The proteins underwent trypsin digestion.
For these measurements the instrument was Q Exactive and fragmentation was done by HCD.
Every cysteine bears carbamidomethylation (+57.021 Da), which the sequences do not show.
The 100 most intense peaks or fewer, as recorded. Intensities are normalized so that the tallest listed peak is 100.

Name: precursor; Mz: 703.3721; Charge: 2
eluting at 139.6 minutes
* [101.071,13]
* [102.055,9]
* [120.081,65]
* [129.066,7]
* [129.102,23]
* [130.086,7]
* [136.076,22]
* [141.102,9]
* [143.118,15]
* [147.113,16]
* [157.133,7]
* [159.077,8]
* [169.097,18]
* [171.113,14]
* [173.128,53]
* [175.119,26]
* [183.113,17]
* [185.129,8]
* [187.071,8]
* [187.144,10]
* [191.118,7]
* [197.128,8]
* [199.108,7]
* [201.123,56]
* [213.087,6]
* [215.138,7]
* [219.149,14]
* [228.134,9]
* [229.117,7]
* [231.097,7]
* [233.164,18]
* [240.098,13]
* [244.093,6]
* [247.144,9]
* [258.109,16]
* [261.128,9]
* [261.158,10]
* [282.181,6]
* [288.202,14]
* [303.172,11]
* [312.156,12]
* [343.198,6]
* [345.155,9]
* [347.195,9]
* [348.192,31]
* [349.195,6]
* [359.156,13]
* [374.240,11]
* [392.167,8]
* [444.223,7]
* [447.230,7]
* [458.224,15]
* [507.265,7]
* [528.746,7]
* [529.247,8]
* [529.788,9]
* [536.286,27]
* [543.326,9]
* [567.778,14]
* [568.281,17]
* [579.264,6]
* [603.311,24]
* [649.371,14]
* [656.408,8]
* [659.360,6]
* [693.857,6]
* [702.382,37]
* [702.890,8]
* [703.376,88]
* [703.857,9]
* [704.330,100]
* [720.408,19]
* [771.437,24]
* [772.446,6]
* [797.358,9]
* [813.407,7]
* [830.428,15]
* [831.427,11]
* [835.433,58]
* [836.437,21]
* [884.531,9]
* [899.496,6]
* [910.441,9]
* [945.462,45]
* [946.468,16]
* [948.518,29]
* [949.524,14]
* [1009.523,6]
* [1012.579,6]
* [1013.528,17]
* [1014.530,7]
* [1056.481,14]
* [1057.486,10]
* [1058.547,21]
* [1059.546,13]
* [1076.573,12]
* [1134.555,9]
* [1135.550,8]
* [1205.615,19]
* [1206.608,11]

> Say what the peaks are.
- imm Q, 101.071
- imm E, 102.055
- a2, 173.128
- y1, 175.119
- b2-H2O, 183.113
- b2, 201.123
- y2, 288.202
- b3-H2O, 312.156
- internal TEQ, 359.156
- b4, 458.224
- y9-H2O^2+, 529.788
- y4, 536.286
- y10^2+, 603.311
- y5, 649.371
- y6-CH4SO, 656.408
- y6, 720.408
- y7-CH4SO, 771.437
- y7-CH4SO M+1, 772.446
- y7, 835.433
- y7 M+1, 836.437
- y8, 948.518
- y8 M+1, 949.524
- y9-CH4SO, 1012.579
- y9, 1076.573
- y10, 1205.615
- y10 M+1, 1206.608

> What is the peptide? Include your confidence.
1. VTEQIDAITM[+15.9949]LR, probability 99%

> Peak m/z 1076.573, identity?
The peak at m/z 1076.573 is the ion y9, which here means the last 9 residues (QIDAITMLR), charge 1+.

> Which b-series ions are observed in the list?
b2 and b4.

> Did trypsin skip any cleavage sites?
Zero.

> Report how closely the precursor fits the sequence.
Compared with the calculated m/z (703.3714), the error amounts to +1.0 ppm.